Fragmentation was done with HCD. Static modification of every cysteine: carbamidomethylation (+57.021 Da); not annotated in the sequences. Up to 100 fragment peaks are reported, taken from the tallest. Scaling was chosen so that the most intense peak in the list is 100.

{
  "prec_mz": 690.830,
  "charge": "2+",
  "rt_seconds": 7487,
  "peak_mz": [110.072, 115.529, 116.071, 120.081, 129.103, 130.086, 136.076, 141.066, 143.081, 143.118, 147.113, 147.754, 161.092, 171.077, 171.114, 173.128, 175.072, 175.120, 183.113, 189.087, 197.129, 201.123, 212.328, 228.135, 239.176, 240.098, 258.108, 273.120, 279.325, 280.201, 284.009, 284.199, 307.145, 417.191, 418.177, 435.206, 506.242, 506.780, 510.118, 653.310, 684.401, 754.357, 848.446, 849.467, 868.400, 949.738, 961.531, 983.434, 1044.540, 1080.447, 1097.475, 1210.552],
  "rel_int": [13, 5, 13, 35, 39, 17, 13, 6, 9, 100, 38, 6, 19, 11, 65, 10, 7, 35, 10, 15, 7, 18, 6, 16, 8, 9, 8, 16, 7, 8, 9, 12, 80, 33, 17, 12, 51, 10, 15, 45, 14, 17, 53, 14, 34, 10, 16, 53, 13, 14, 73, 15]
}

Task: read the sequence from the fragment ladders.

Taking the precursor at m/z 690.830 with its charge of 2+, we get a neutral mass of 1379.645 Da.

y-ion ladder, read starting at the C-terminus, from H2O plus a proton (19.018):
y1 147.113: +128.095 = K
y2 307.145: +160.032 = C(+57.02)
y3 435.206: +128.061 = Q
y4 506.242: +71.036 = A
y5 653.310: +147.068 = F
y6 754.357: +101.047 = T
y7 868.400: +114.043 = N
y8 983.434: +115.034 = D
y9 1097.475: +114.041 = N
y10 1210.552: +113.077 = L/I
From the final y ion to the whole peptide (MH+): 170.10 = tentatively A + V, or G + L/I, order unknown

Take a proton (1.007) as the start and read the b series from the N-terminus:
b2 171.114: +170.107 = tentatively A + V, or G + L/I, order unknown
b3 284.199: +113.085 = L/I

Reading, N- to C-terminus: [gap 170.107]LNDNTFAQCK (unresolved stretches are given as masses). L stands for leucine or isoleucine, which have the same mass.

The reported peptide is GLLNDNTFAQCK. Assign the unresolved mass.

170.107 = GL (calculated 170.106)
The whole peptide comes to 1379.650 Da, against 1379.645 measured.

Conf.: 0.90
Interpreted peaks: 120.08 (Imm-F) | 129.10 (y1-H2O) | 130.09 (y1-NH3) | 143.12 (a2) | 147.11 (y1) | 171.11 (b2) | 228.14 (internal LN) | 284.20 (b3) | 307.15 (y2) | 417.19 (y3-H2O) | 418.18 (y3-NH3) | 435.21 (y3) | 506.24 (y4) | 653.31 (y5) | 754.36 (y6) | 868.40 (y7) | 983.43 (y8) | 1080.45 (y9-NH3) | 1097.48 (y9) | 1210.55 (y10)